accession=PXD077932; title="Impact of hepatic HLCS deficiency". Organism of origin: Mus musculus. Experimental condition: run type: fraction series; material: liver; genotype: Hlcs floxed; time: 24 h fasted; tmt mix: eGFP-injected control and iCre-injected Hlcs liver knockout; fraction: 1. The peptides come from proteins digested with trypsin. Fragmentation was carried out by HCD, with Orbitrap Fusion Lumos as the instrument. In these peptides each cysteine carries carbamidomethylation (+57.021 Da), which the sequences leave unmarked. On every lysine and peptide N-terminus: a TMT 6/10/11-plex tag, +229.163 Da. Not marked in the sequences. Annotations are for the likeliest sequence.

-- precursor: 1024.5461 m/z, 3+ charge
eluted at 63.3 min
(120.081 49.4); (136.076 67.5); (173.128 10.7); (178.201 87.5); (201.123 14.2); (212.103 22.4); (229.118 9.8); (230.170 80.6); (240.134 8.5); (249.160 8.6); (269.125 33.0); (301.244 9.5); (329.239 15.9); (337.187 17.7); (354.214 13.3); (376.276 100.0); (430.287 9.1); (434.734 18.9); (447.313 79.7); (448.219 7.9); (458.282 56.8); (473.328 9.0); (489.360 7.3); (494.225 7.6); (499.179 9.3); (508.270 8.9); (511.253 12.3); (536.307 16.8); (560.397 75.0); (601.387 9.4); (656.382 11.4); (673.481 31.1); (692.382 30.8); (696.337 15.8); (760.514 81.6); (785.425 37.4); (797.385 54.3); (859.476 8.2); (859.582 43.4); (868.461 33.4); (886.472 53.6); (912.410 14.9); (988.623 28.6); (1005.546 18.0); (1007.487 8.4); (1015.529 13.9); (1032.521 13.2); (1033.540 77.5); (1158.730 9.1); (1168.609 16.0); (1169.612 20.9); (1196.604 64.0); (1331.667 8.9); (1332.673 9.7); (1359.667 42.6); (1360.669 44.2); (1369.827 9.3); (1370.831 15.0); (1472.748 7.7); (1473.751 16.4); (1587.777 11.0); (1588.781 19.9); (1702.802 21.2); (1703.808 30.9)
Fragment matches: y(1) = 376.276; y(5) = 760.514; intact tag = 230.170; y(2) = 447.313; b(7) = 1033.540; y(3) = 560.397; immonium Y = 136.076; b(8) = 1196.604; b(2) = 458.282; b(6) = 886.472; immonium F = 120.081; b(9) 13C = 1360.669; y(6) = 859.582; b(9) = 1359.667; b(5) = 785.425; b(6)-H2O = 868.461; internal PNG = 269.125; y(4) = 673.481; b(12) 13C = 1703.808; y(7) = 988.623; internal PN = 212.103; b(12) = 1702.802; a(8) 13C = 1169.612; b(11) 13C = 1588.781; a(7) = 1005.546; a(8) = 1168.609; b(1) = 329.239; y(11) 13C = 1370.831; internal SI = 201.123; b(7)-H2O = 1015.529; internal PNGLE = 511.253; b(4) = 656.382; b(11) = 1587.777; internal SI-CO = 173.128; internal ID = 229.118; a(9) 13C = 1332.673; a(1) = 301.244; y(11) = 1369.827; y(9) = 1158.730; a(9) = 1331.667; b(10) = 1472.748
Top hit: VEPTETFYYIDDPNGLEVSIIAK
How sure: secure, 99%
Modified residues: only the fixed ones
Elemental formula: C136[13C]8H221N27[15N]2O44
Precursor mass error: +0.3 ppm
Explained intensity: 78%
Bonds covered: 19 of 22
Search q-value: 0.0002
Protein match: Complement C3 (C3, P01027)
Order not shown by the fragments: P3-T4, P13-N14, G15-L16